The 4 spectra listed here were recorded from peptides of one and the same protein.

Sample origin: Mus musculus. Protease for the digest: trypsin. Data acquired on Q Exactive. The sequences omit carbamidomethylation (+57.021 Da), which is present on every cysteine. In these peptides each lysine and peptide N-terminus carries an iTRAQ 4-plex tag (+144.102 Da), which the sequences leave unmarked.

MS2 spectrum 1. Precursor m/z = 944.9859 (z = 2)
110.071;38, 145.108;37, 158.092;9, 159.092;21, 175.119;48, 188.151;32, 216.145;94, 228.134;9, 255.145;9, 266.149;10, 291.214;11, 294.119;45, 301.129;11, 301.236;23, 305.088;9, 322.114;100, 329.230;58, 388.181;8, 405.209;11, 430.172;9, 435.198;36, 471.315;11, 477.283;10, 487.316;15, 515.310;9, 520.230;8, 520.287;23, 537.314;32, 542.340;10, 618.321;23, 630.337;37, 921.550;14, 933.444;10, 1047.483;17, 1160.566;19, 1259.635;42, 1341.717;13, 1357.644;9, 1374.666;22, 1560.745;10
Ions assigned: 175.12 (y1 +R) | 405.21 (y3 +TE) | 618.32 (y5 +NV) | 933.44 (y7 +WE) | 1047.48 (y8 +N) | 1160.57 (y9 +I) | 1259.64 (y10 +V) | 1374.67 (y11 +N[+0.9840]) | 1560.75 (y12 +W) | 216.15 (b1 +A) | 329.23 (b2 +I) | 515.31 (b3 +W) | 630.34 (b4 +N[+0.9840]) | 158.09 (y1-NH3) | 388.18 (y3-NH3) | 1357.64 (y11-NH3) | 188.15 (a1) | 301.24 (a2) | 487.32 (a3) | 228.13 (internal IN) | 301.13 (internal NW) | 430.17 (internal NWE) | 159.09 (Imm-W) | 145.11 (cleaved tag)
Proposed peptides:
  AIWN[+0.9840]VINWENVTER: 99%

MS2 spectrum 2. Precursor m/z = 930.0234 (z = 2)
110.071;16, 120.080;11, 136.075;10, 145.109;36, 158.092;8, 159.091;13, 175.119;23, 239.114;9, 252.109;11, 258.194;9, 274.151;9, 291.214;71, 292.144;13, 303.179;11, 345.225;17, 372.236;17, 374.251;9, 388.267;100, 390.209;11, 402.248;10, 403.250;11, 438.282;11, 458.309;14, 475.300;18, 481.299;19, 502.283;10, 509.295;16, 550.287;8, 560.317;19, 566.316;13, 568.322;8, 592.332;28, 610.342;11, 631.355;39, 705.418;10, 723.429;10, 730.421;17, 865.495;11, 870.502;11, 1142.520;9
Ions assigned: 291.21 (y1 +K) | 388.27 (y2 +P) | 475.30 (y3 +S) | 258.19 (b1 +I) | 372.24 (b2 +N) | 509.30 (b3 +H) | 610.34 (b4 +T) | 723.43 (b5 +I) | 870.50 (b6 +F) | 592.33 (b4-H2O) | 705.42 (b5-H2O) | 481.30 (a3) | 239.11 (internal HT) | 252.11 (internal NH) | 110.07 (Imm-H) | 120.08 (Imm-F) | 159.09 (Imm-W) | 145.11 (cleaved tag)
Proposed peptides:
  INHTIFWTNLSPK: 99%

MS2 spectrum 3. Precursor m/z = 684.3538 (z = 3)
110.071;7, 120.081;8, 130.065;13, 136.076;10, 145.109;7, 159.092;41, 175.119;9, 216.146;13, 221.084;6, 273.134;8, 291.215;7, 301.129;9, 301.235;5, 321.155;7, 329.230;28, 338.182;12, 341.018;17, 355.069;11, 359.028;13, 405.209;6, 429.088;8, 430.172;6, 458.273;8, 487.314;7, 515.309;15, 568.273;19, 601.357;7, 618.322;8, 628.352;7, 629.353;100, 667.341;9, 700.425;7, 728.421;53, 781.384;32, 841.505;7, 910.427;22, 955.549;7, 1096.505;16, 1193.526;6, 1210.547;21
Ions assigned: 338.18 (y2 +RY) | 568.27 (y4 +TE) | 667.34 (y5 +V) | 781.38 (y6 +N) | 910.43 (y7 +E) | 1096.51 (y8 +W) | 1210.55 (y9 +N) | 216.15 (b1 +A) | 329.23 (b2 +I) | 515.31 (b3 +W) | 629.35 (b4 +N) | 728.42 (b5 +V) | 841.51 (b6 +I) | 955.55 (b7 +N) | 321.16 (y2-NH3) | 1193.53 (y9-NH3) | 301.24 (a2) | 487.31 (a3) | 601.36 (a4) | 700.43 (a5) | 273.13 (internal WN-CO) | 301.13 (internal WN) | 430.17 (internal NWE) | 136.08 (Imm-Y) | 159.09 (Imm-W) | 145.11 (cleaved tag)
Proposed peptides:
  AIWNVINWENVTERY: 99%

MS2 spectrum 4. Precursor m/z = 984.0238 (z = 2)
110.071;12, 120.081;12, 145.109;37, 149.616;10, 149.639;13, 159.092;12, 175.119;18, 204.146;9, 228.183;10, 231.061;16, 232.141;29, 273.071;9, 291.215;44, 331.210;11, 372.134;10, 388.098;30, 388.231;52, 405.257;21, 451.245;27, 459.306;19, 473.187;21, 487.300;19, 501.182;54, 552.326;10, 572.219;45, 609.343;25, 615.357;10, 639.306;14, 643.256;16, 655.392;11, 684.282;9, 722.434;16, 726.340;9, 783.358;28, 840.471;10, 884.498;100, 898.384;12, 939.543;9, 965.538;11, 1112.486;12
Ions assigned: 291.22 (y1 +K) | 405.26 (y2 +N) | 552.33 (y3 +F) | 609.34 (y4 +G) | 722.43 (y5 +L) | 965.54 (y7 +GW) | 232.14 (b1 +S) | 331.21 (b2 +V) | 388.23 (b3 +G) | 487.30 (b4 +V) | 615.36 (b5 +Q) | 204.15 (a1) | 459.31 (a4) | 120.08 (Imm-F) | 159.09 (Imm-W) | 145.11 (cleaved tag)
Proposed peptides:
  SVGVQGSGWGWLGFNK: 99%

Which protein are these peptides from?
Superoxide dismutase [Mn], mitochondrial (Sod2, P09671).

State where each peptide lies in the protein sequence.
INHTIFWTNLSPK (96-108), SVGVQGSGWGWLGFNK (139-154), AIWNVINWENVTER (203-216), AIWNVINWENVTERY (203-217).

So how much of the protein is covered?
They account for 44 of the protein's 222 residues (20%).